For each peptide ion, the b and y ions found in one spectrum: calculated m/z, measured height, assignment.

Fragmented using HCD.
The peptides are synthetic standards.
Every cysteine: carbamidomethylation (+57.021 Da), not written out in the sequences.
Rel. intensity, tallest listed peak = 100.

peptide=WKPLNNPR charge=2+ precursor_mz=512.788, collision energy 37
(838.489, 1.2)(y7) (710.394, 100.0)(y6) (613.342, 5.7)(y5) (500.258, 5.9)(y4) (419.748, 2.3)(y7^2)
(412.234, 0.2)(b3) (386.215, 1.2)(y3) (355.701, 5.3)(y6^2) (315.182, 2.2)(b2) (272.172, 4.2)(y2)
(175.119, 2.0)(y1)

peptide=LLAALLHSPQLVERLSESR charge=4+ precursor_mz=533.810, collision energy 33
(918.010, 3.8)(y16^2) (882.492, 13.1)(y15^2) (825.950, 35.6)(y14^2) (769.408, 100.0)(y13^2) (700.878, 96.2)(y12^2)
(673.716, 23.3)(y18^3) (657.362, 46.9)(y11^2) (636.022, 88.9)(y17^3) (612.343, 20.3)(y16^3) (608.836, 2.3)(y10^2)
(588.664, 14.8)(y15^3) (550.969, 14.5)(y14^3) (513.274, 39.2)(y13^3) (482.334, 2.3)(b5) (369.250, 7.2)(b4)
(298.213, 5.5)(b3) (262.151, 22.1)(y2) (227.175, 23.1)(b2) (175.119, 5.2)(y1)

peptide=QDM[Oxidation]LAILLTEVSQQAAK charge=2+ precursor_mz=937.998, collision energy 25
(1746.931, 76.6)(y16) (1484.868, 5.2)(y14) (1371.784, 23.1)(y13) (1330.692, 3.4)(b12) (1300.747, 40.6)(y12)
(1243.660, 7.2)(b11) (1187.663, 100.0)(y11) (1144.592, 4.1)(b10) (1074.579, 64.9)(y10) (1015.549, 5.1)(b9)
(961.495, 68.4)(y9) (914.502, 14.8)(b8) (873.969, 84.6)(y16^2) (860.447, 19.9)(y8) (816.455, 5.2)(y15^2)
(801.417, 29.5)(b7) (731.405, 22.4)(y7) (688.333, 42.9)(b6) (632.336, 35.5)(y6) (575.249, 37.9)(b5)
(545.304, 7.5)(y5) (504.212, 13.8)(b4) (417.246, 10.5)(y4) (391.128, 13.0)(b3) (289.187, 11.2)(y3)
(244.093, 3.6)(b2) (218.150, 12.3)(y2) (147.113, 8.6)(y1)

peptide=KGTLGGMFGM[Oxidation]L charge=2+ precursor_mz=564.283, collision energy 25
(996.464, 58.3)(b10) (849.429, 100.0)(b9) (841.395, 2.6)(y8) (792.407, 45.5)(b8) (728.311, 9.4)(y7)
(671.289, 2.6)(y6) (645.339, 38.4)(b7) (614.268, 3.3)(y5) (514.298, 5.3)(b6) (498.736, 84.6)(b10^2)
(483.227, 20.2)(y4) (457.277, 5.1)(b5) (425.218, 40.0)(b9^2) (400.255, 14.9)(b4) (396.707, 5.3)(b8^2)
(336.159, 29.4)(y3) (287.171, 4.1)(b3) (279.137, 31.2)(y2) (186.124, 2.2)(b2) (132.102, 32.0)(y1)

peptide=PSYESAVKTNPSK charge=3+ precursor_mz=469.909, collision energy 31
(1077.521, 1.8)(b10) (1060.563, 11.9)(y10) (931.521, 23.7)(y9) (844.489, 10.8)(y8) (773.452, 20.2)(y7)
(734.336, 7.6)(b7) (674.383, 39.9)(y6) (655.833, 100.0)(y12^2) (635.267, 16.1)(b6) (631.307, 4.2)(b12^2)
(612.317, 42.4)(y11^2) (564.230, 10.0)(b5) (546.288, 43.2)(y5) (539.264, 18.5)(b10^2) (530.785, 28.5)(y10^2)
(482.243, 3.1)(b9^2) (477.198, 18.5)(b4) (466.264, 31.1)(y9^2) (445.241, 12.2)(y4) (422.748, 4.5)(y8^2)
(387.229, 5.6)(y7^2) (348.155, 8.3)(b3) (337.695, 9.3)(y6^2) (331.198, 31.9)(y3) (234.145, 10.4)(y2)
(185.092, 29.5)(b2) (147.113, 39.4)(y1)

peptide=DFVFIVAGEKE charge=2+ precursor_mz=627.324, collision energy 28
(991.546, 39.0)(y9) (892.477, 100.0)(y8) (849.451, 2.4)(b8) (792.429, 4.9)(b7) (745.409, 50.9)(y7)
(721.392, 6.0)(b6) (632.325, 50.2)(y6) (622.324, 13.4)(b5) (533.257, 38.1)(y5) (509.239, 21.3)(b4)
(496.277, 9.8)(y9^2) (462.219, 23.1)(y4) (446.742, 2.1)(y8^2) (405.198, 3.5)(y3) (362.171, 38.8)(b3)
(276.155, 17.3)(y2) (263.103, 92.3)(b2) (148.060, 24.2)(y1)

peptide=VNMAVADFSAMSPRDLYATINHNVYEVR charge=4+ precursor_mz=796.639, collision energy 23
(1335.142, 2.0)(y23^2) (1168.576, 1.8)(y20^2) (1125.060, 1.1)(y19^2) (1030.506, 4.2)(y8) (1028.827, 3.0)(y27^3)
(1024.021, 6.9)(y17^2) (990.813, 29.5)(y26^3) (947.133, 31.1)(y25^3) (923.454, 53.6)(y24^3) (916.464, 2.0)(y7)
(890.431, 57.8)(y23^3) (866.752, 14.8)(y22^3) (828.409, 10.2)(y21^3) (796.415, 100.0)(y13^2) (779.405, 4.8)(y6)
(779.387, 4.8)(y20^3) (750.376, 2.8)(y19^3) (683.017, 2.1)(y17^3) (658.341, 1.4)(y11^2) (622.823, 2.4)(y10^2)
(586.302, 1.1)(b6) (566.293, 1.2)(y4) (515.757, 1.9)(y8^2) (515.265, 5.0)(b5) (458.735, 2.6)(y7^2)
(416.196, 13.3)(b4) (345.159, 10.4)(b3) (274.187, 6.0)(y2) (214.119, 31.0)(b2) (175.119, 3.1)(y1)

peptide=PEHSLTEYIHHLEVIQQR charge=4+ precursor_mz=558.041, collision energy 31
(1022.574, 23.6)(y8) (885.515, 44.8)(y7) (843.418, 37.3)(b14^2) (833.439, 52.2)(y13^2) (794.368, 69.7)(b7)
(793.884, 78.2)(b13^2) (782.915, 48.3)(y12^2) (772.431, 35.2)(y6) (729.362, 38.9)(b12^2) (718.394, 100.0)(y11^2)
(672.820, 32.5)(b11^2) (668.353, 28.6)(y16^3) (643.389, 29.9)(y5) (636.862, 24.2)(y10^2) (580.320, 96.3)(y9^2)
(564.278, 33.9)(b5) (544.320, 74.9)(y4) (529.591, 24.6)(b13^3) (511.791, 53.2)(y8^2) (451.194, 22.1)(b4)
(431.236, 88.3)(y3) (364.162, 23.6)(b3) (333.166, 24.6)(b6^2) (303.178, 37.1)(y2) (282.642, 16.5)(b5^2)
(227.103, 57.1)(b2) (175.119, 70.8)(y1)